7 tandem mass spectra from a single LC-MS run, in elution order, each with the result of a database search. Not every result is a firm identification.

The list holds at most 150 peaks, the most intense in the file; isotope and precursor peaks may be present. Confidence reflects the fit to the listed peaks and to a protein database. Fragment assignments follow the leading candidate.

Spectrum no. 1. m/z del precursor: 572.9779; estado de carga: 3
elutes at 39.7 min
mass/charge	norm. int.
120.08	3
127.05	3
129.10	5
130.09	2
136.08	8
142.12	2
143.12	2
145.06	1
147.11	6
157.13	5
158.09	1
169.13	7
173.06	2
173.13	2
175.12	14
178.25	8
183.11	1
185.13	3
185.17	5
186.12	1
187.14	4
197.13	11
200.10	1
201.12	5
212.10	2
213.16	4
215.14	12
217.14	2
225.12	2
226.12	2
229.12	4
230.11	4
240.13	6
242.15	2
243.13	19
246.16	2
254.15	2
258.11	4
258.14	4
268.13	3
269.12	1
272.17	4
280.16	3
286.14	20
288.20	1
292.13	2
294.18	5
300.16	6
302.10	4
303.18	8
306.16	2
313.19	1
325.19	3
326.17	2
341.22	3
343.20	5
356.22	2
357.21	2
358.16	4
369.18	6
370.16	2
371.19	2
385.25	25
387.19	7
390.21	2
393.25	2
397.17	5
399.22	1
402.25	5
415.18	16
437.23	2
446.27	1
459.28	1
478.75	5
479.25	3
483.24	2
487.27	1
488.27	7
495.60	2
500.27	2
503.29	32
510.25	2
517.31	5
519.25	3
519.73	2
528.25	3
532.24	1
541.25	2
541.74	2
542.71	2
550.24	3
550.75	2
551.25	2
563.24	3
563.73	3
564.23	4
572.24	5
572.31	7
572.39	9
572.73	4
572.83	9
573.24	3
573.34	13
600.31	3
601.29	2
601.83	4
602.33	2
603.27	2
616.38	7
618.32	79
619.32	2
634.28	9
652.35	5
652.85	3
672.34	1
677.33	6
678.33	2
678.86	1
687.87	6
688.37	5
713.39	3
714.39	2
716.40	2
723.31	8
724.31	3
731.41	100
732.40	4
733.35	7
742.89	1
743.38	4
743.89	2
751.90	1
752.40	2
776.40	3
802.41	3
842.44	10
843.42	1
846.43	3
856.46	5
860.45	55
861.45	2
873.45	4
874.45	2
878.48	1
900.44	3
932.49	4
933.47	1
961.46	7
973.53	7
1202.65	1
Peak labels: y1 147.11 | y2 294.18 | y3 393.25 | y3(2+) 197.13 | y11 1202.65 | y11(2+) 601.83 | y12(2+) 652.35 | y13(2+) 687.87 | y14(2+) 751.90 | y15(2+) 802.41 | b2 215.14 | b3 343.20 | y1-H2O 129.10 | y1-NH3 130.09 | y13-H2O(2+) 678.86 | y14-H2O(2+) 742.89 | y14-NH3(2+) 743.38 | b3-H2O 325.19 | b3-NH3 326.17 | a2 187.14 | immonium F 120.08 | y11(2+) M+1 602.33 | y12(2+) M+1 652.85 | y13(2+) M+1 688.37 | y14-NH3(2+) M+1 743.89 | y14(2+) M+1 752.40
Interpretation: ITQATSGN[Ammonia-loss]KPTEIVFK
Estimated confidence: speculative

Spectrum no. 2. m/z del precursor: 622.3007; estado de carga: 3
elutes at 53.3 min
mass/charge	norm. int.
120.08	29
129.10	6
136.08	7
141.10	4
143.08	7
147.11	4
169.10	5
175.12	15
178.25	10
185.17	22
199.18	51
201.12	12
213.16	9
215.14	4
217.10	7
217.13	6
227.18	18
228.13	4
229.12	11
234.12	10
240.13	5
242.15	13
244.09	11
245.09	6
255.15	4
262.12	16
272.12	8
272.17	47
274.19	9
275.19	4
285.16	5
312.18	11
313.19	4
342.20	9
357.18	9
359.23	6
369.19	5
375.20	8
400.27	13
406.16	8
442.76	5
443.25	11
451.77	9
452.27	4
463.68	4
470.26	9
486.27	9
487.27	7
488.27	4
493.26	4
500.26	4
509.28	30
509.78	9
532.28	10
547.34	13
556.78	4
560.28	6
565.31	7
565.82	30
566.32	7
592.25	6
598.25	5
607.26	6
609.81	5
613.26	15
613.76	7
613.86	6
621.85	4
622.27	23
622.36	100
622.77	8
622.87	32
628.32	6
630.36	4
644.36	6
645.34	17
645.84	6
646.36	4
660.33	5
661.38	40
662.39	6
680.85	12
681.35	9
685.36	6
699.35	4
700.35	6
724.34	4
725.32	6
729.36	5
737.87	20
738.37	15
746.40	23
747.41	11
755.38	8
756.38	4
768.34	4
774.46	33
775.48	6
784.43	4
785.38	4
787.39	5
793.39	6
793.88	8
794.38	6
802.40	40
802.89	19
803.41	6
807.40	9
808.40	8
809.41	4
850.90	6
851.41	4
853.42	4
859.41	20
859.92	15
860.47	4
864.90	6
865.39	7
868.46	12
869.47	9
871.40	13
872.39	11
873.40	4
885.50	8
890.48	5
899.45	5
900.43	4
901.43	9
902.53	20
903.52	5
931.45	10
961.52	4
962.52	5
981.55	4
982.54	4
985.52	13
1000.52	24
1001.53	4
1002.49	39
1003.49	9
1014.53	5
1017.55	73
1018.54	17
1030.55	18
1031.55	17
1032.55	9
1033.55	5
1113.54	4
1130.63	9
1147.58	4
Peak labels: y1 175.12 | y2 272.17 | y4 500.26 | y5 628.32 | y9(2+) 560.28 | y10(2+) 609.81 | y11(2+) 645.34 | y12(2+) 680.85 | y13(2+) 737.87 | y14(2+) 802.40 | y15(2+) 859.41 | b2 262.12 | y2-NH3 255.15 | y3-NH3 369.19 | y13-NH3(2+) 729.36 | y14-H2O(2+) 793.39 | y14-NH3(2+) 793.88 | y15-NH3(2+) 850.90 | b2-NH3 245.09 | a2 234.12 | internal AAV 242.15 | immonium F 120.08 | y11(2+) M+1 645.84 | y12(2+) M+1 681.35 | y13(2+) M+1 738.37 | y14(2+) M+1 802.89 | y15-NH3(2+) M+1 851.41 | y15(2+) M+1 859.92
Interpretation: FNENAAVIINEQNNPR and a sodium ion in place of a proton (+21.982 Da), position not fixed by the fragments
Estimated confidence: good

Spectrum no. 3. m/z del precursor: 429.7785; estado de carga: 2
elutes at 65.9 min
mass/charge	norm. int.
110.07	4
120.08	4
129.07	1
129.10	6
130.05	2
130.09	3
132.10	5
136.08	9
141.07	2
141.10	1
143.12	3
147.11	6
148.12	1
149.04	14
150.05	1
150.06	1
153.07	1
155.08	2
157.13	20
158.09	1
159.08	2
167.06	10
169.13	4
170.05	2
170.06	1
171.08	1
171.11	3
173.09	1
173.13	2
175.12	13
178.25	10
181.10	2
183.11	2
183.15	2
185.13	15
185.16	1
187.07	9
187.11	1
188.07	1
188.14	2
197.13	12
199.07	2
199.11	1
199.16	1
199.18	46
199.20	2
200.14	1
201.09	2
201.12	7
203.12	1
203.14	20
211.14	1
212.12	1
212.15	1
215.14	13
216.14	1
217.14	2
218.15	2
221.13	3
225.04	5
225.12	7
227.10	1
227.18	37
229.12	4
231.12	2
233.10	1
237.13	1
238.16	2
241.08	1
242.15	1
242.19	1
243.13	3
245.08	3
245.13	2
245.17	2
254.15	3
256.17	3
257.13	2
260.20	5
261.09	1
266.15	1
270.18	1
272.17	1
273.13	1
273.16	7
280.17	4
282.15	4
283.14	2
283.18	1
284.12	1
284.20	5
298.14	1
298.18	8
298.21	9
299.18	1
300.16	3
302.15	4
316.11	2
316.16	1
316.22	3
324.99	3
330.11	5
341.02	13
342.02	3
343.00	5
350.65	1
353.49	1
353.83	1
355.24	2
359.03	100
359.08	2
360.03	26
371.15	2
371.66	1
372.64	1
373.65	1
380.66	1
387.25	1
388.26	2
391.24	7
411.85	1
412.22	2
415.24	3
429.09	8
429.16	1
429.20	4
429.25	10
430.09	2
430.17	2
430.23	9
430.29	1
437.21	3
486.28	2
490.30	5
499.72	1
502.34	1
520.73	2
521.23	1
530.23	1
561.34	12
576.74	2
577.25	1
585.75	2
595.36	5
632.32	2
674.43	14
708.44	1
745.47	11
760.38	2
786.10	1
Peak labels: y1 147.11 | y2 260.20 | y3 391.24 | y5 561.34 | y6 674.43 | y7 745.47 | b2 185.13 | b3 298.21 | y1-H2O 129.10 | y1-NH3 130.09 | y2-H2O 242.19 | a2 157.13 | y1 M+1 148.12
Interpretation: LAIAVMLK
Estimated confidence: fair
Not ruled out: LALAVMLK (speculative)

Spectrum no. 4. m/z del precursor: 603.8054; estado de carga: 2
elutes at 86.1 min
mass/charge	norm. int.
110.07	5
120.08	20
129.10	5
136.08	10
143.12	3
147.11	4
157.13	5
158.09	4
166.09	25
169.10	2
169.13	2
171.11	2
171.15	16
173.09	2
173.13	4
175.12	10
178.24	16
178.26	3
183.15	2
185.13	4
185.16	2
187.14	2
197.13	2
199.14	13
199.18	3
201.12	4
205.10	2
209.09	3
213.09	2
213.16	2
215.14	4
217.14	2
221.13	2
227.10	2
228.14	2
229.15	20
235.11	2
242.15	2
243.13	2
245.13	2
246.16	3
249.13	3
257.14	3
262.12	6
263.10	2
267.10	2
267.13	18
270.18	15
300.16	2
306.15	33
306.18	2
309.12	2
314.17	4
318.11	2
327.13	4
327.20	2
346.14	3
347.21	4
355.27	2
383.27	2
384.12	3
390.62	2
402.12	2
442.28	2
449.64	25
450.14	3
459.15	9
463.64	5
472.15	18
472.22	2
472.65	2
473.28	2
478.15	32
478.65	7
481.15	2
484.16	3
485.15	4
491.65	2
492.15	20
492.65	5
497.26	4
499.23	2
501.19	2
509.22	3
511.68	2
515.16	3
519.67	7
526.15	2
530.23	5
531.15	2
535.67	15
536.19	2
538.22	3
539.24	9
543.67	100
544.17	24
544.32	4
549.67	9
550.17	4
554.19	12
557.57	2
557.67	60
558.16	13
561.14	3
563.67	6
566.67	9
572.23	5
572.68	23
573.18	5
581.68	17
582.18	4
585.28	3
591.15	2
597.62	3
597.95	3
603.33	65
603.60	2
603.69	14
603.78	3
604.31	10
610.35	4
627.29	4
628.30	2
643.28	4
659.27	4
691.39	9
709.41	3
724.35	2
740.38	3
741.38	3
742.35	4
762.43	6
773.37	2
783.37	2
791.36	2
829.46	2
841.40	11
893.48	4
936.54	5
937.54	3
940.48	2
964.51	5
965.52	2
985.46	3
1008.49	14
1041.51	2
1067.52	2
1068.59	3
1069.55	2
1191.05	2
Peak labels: y1 166.09 | y2 267.13 | b2 199.14 | b3 270.18 | b4 383.27 | b10 841.40 | b11 940.48 | y2-H2O 249.13 | a2 171.15 | a4 355.27 | immonium F 120.08
Interpretation: VVAIGDGGGDVTF
Estimated confidence: fair

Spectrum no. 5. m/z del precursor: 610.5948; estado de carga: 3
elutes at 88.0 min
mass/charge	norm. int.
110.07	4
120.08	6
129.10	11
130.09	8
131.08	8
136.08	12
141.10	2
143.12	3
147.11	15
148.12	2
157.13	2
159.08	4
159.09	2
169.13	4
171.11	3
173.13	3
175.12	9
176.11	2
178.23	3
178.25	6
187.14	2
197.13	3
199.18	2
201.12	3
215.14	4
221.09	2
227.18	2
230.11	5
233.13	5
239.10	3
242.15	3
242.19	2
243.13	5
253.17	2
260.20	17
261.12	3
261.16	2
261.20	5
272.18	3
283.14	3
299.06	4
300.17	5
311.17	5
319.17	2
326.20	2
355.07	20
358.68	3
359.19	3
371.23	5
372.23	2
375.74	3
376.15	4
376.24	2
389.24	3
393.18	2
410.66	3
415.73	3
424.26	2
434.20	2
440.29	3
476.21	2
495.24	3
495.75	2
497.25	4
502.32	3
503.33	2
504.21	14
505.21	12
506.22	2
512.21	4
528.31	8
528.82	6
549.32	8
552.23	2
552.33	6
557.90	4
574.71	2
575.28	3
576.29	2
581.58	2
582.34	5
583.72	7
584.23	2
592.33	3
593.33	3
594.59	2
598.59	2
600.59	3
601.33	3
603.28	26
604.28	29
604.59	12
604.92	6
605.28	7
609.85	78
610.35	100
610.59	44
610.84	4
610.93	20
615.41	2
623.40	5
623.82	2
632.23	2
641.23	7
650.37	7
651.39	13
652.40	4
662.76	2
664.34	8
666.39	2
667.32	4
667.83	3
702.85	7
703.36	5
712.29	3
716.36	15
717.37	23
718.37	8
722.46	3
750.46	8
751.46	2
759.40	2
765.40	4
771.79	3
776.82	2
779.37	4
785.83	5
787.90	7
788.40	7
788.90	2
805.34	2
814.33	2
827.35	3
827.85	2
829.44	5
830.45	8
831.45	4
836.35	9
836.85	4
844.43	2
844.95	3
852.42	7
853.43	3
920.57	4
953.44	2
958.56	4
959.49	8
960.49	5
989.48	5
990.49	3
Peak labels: y1 175.12 | y4 549.32 | y5 664.34 | y6 779.37 | y8 953.44 | y11(2+) 662.76 | y12(2+) 712.29 | y13(2+) 785.83 | y14(2+) 836.35 | y14(3+) 557.90 | y15(3+) 581.58 | b2 159.08 | y13-H2O(2+) 776.82 | y14-H2O(2+) 827.35 | a2 131.08 | precursor-H2O(3+) 604.59 | precursor(3+) 610.59 | immonium F 120.08 | precursor-H2O(3+) M+1 604.92 | precursor(3+) M+1 610.93 | y14-H2O(2+) M+1 827.85 | y14(2+) M+1 836.85
Interpretation: SATFVFEGSSDDFNIR + a calcium ion in place of two protons (+37.947 Da) (site open)
Estimated confidence: tentative

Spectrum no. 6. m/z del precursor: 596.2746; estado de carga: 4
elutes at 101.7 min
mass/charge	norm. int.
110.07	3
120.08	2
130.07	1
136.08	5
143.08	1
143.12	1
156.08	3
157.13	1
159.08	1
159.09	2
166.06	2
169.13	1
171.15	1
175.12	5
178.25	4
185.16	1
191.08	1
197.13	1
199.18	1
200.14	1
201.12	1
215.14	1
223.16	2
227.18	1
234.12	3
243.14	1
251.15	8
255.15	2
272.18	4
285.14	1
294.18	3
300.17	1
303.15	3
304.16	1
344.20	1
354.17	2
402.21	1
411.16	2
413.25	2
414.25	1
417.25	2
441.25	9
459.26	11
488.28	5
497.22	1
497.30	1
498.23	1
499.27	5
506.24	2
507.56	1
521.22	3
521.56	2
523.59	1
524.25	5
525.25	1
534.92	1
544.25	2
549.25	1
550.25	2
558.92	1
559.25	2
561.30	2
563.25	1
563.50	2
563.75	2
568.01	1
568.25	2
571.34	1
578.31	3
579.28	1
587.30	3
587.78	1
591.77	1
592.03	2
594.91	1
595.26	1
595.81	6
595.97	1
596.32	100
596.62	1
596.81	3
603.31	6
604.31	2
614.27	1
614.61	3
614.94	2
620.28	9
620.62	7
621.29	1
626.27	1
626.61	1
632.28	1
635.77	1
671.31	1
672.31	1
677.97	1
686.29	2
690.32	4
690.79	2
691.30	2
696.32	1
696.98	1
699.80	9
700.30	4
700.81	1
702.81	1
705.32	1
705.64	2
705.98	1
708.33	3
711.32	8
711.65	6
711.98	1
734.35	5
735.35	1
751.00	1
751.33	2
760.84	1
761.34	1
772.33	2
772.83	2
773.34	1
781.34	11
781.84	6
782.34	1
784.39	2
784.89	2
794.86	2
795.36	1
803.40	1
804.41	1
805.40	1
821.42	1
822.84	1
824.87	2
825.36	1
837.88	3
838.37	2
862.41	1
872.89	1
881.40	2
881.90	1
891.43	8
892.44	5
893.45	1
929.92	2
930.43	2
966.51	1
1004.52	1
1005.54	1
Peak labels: y1 175.12 | y2 304.16 | y3 417.25 | y4 488.28 | y5 603.31 | y6 734.35 | y7 862.41 | y12(2+) 699.80 | y13(2+) 781.34 | y14(2+) 837.88 | y15(2+) 881.40 | y16(2+) 929.92 | y20(4+) 568.01 | b2 251.15 | b5 524.25 | b7 708.33 | b8 821.42 | b14(2+) 760.84 | b15(2+) 824.87 | y13-H2O(2+) 772.33 | y15-NH3(2+) 872.89 | b5-H2O 506.24 | b7-H2O 690.32 | b8-H2O 803.40 | a2 223.16 | precursor-H2O(4+) 591.77 | internal HTGD 411.16 | immonium H 110.07 | immonium Y 136.08 | b5 M+1 525.25 | precursor-H2O(4+) M+1 592.03 | y5 M+1 604.31 | y12(2+) M+1 700.30 | y12(2+) M+2 700.81 | y6 M+1 735.35 | b14(2+) M+1 761.34 | y13-H2O(2+) M+1 772.83 | y13-H2O(2+) M+2 773.34 | y13(2+) M+1 781.84 | y13(2+) M+2 782.34 | b8-H2O M+1 804.41 | y15(2+) M+1 881.90 | y16(2+) M+1 930.43
Interpretation: LHTGDPSLYGAIQEQMDALER + a calcium ion in place of two protons (+37.947 Da) (site open)
Estimated confidence: good

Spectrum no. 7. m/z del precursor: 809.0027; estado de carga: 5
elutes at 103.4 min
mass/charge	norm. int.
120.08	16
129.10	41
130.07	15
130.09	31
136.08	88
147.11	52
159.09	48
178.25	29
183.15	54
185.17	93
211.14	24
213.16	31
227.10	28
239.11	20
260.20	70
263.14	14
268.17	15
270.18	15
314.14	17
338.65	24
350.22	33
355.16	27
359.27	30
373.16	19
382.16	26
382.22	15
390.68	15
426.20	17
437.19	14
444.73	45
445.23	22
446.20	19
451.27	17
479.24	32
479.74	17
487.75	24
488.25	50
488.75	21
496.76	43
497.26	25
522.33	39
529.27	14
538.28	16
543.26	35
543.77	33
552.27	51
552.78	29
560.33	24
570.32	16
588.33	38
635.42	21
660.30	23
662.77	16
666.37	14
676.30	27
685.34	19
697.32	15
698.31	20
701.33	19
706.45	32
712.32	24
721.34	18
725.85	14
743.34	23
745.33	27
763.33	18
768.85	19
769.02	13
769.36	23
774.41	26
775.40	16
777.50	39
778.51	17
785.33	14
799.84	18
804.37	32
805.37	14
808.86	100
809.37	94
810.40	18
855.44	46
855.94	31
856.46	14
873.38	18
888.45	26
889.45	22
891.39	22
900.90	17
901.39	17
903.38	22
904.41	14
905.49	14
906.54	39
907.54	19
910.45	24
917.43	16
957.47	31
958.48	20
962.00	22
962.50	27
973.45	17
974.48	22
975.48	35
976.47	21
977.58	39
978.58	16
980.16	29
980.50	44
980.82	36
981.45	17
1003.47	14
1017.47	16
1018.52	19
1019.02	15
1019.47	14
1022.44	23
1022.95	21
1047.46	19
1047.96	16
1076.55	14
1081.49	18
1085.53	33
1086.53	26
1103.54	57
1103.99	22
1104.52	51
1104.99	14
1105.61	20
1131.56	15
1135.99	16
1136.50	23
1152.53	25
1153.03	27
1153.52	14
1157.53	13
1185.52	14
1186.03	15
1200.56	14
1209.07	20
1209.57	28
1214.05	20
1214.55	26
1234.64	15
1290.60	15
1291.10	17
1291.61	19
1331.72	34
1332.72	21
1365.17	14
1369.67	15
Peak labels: y1 147.11 | y2 260.20 | y3 359.27 | y4 522.33 | y5 635.42 | y6 706.45 | y8 906.54 | y9 977.58 | y10 1105.61 | y12 1331.72 | y12(2+) 666.37 | b2 213.16 | b3 350.22 | b4 451.27 | b5 588.33 | b6 774.41 | b7 888.45 | b7(2+) 444.73 | b8 975.48 | b8(2+) 488.25 | b9 1103.54 | b9(2+) 552.27 | b15(2+) 900.90 | b17(2+) 1022.44 | b19(2+) 1135.99 | b21(2+) 1214.05 | y1-H2O 129.10 | y1-NH3 130.09 | b5-H2O 570.32 | b8-H2O 957.47 | b8-H2O(2+) 479.24 | b9-H2O 1085.53 | b9-H2O(2+) 543.26 | a2 185.17 | a5 560.33 | internal PL-CO 183.15 | internal PL 211.14 | internal PE 227.10 | internal HT 239.11 | internal YV 263.14 | internal PLG 268.17 | internal GVI 270.18 | internal PEQ 355.16 | internal APEQ 426.20 | immonium Y 136.08 | immonium W 159.09 | b7(2+) M+1 445.23 | b8-H2O(2+) M+1 479.74 | b8(2+) M+1 488.75 | b9-H2O(2+) M+1 543.77 | b9(2+) M+1 552.78 | b7 M+1 889.45 | b15(2+) M+1 901.39 | y8 M+1 907.54 | b8-H2O M+1 958.48 | y9 M+1 978.58 | b17(2+) M+1 1022.95 | b9-H2O M+1 1086.53 | b19(2+) M+1 1136.50 | y12 M+1 1332.72
Interpretation: LVHTHWNSQPLGNYDQDLNVGVIAPEQAEAALYVLK with a calcium ion in place of two protons (+37.947 Da) (unlocalised)
Estimated confidence: good

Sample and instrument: The biological source of the sample is Moorella thermoacetica ATCC 39073. The sample: strain: ATCC 39073. Proteins were cut into peptides with trypsin. MS/MS on Orbitrap Fusion Lumos, fragmentation by HCD.